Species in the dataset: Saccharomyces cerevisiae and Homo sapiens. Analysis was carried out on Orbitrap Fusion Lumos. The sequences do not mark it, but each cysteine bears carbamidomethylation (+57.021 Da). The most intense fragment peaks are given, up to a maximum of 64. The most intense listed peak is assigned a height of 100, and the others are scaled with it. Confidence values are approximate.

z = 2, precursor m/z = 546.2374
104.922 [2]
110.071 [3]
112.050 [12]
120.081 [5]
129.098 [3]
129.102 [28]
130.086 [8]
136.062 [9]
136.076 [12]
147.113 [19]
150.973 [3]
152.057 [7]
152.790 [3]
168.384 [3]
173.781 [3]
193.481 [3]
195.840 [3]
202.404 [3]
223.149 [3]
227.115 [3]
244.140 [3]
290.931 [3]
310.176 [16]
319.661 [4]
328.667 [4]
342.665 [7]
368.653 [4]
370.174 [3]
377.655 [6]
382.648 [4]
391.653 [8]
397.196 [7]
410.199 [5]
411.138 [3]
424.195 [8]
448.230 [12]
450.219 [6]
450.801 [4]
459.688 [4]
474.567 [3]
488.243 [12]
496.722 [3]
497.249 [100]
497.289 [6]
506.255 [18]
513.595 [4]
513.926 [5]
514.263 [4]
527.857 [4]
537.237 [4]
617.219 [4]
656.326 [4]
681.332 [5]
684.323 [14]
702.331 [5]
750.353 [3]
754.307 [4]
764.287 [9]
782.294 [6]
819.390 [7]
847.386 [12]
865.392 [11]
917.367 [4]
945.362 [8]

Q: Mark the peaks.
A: 147.113 -> y1+ +K, 310.176 -> y2+ +Y, 681.332 -> y5+ +HSF, 244.140 -> b2+ +SR, 411.138 -> b3+ +S[Phospho], 782.294 -> b6+ +HSF, 391.653 -> b6++, 945.362 -> b7+ +Y, 129.102 -> y1-H2O+, 130.086 -> y1-NH3+, 750.353 -> y6-H3PO4+, 227.115 -> b2-NH3+, 450.219 -> b4-H3PO4+, 617.219 -> b5-H2O+, 684.323 -> b6-H3PO4+, 764.287 -> b6-H2O+, 342.665 -> b6-H3PO4++, 382.648 -> b6-H2O++, 847.386 -> b7-H3PO4+, 424.195 -> b7-H3PO4++, 754.307 -> a6+, 917.367 -> a7+, 497.249 -> prec-H3PO4++, 537.237 -> prec-H2O++, 110.071 -> H immonium, 120.081 -> F immonium, 136.076 -> Y immonium

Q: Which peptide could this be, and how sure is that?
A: SRS[Phospho]HSFYK - 98%

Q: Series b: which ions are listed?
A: b2, b3, b6 and b7.

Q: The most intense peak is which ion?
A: m/z 497.249 is identified as prec-H3PO4++, representing the whole peptide after loss of phosphoric acid.

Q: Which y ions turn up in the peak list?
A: y1, y2 and y5.

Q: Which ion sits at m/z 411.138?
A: The ion observed at m/z 411.138 is b3+. It represents the first 3 residues (SRS), charge 1+.